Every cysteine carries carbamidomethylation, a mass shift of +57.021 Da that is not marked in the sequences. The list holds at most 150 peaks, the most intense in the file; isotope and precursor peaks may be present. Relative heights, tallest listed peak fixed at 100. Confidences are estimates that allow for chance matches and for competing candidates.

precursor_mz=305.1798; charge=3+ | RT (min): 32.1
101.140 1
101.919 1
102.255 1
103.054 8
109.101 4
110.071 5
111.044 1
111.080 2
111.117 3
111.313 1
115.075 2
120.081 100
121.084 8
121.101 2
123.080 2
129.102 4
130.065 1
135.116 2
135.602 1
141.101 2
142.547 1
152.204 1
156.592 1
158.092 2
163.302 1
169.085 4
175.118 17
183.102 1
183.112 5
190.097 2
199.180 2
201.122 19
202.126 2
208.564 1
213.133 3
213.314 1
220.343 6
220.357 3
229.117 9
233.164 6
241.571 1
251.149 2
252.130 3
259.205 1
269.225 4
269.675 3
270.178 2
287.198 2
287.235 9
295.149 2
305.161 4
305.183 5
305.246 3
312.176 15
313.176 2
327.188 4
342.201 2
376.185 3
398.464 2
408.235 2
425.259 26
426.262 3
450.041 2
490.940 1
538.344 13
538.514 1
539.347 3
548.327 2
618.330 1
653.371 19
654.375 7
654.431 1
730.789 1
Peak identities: 110.071 -> immonium H, 120.081 -> immonium F, 121.084 -> immonium F M+1, 156.592 -> y2²⁺, 158.092 -> y1-NH3, 175.118 -> y1, 201.122 -> int ID-CO, 202.126 -> int ID-CO M+1, 213.133 -> y3²⁺, 229.117 -> int ID, 233.164 -> a2, 251.149 -> int LH, 269.675 -> y4²⁺, 270.178 -> y4²⁺ M+1, 295.149 -> y2-NH3, 312.176 -> y2, 313.176 -> y2 M+1, 327.188 -> y5²⁺, 342.201 -> int IDL, 376.185 -> b3, 408.235 -> y3-NH3, 425.259 -> y3, 426.262 -> y3 M+1, 538.344 -> y4, 539.347 -> y4 M+1, 653.371 -> y5, 654.375 -> y5 M+1
Candidate peptides:
- FIDLLHR, probability 98%
Elemental formula: C43H68N12O10
Calculated mass: 912.5181 Da
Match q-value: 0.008
Precursor neutral mass: 912.518 Da

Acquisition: Experimental condition: organism: Homo sapiens; material: ancient dental calculus; protein fraction: insoluble (GuHCl). Proteins were cut into peptides with trypsin.